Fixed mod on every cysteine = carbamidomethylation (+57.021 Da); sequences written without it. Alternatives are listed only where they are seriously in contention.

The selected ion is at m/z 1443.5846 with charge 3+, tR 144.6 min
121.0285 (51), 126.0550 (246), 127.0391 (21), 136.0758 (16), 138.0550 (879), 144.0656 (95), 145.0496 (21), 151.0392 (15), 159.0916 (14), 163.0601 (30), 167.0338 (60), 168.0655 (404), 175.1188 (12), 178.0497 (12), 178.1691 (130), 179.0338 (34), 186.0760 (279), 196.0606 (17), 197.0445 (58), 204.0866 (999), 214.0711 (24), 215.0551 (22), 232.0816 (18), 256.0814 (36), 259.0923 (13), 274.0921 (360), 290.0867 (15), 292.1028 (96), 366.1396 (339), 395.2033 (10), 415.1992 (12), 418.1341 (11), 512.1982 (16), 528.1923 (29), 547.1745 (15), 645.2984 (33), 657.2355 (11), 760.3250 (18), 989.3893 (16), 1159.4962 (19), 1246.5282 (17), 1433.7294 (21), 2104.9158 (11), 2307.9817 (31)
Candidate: LDWLGNCSGLNDDSYGYR, glycosylated (about 2223 Da of glycan, composition uncertain), taking the precursor as the M+1 isotope peak (high)
Neutral mass: 4327.732 Da
Marked peaks: y1 175.12, y3 395.20, y5 645.30, y6 760.33, y8 989.39, y10 1159.50, y11 1246.53, b3 415.20, ox HexNAc fragment 138.06, ox HexNAc fragment 144.07, ox HexNAc-2H2O 168.07, ox HexNAc-H2O 186.08, ox HexNAc 204.09, ox HexHexNAc 366.14, ox HexHexNAcFuc 512.20, ox Hex2HexNAc 528.19, Y0 2104.92, Y1 2307.98, Y immonium 136.08, W immonium 159.09

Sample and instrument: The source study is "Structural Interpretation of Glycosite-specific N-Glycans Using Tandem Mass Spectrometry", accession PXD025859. The sample: organism: Mus musculus; material: brain; treatment: untreated; extract: C18 desalting, MAX then HILIC glycopeptide enrichment. Enzyme used for proteolysis: trypsin. Mass spectrometer Orbitrap Fusion Lumos, fragmentation HCD.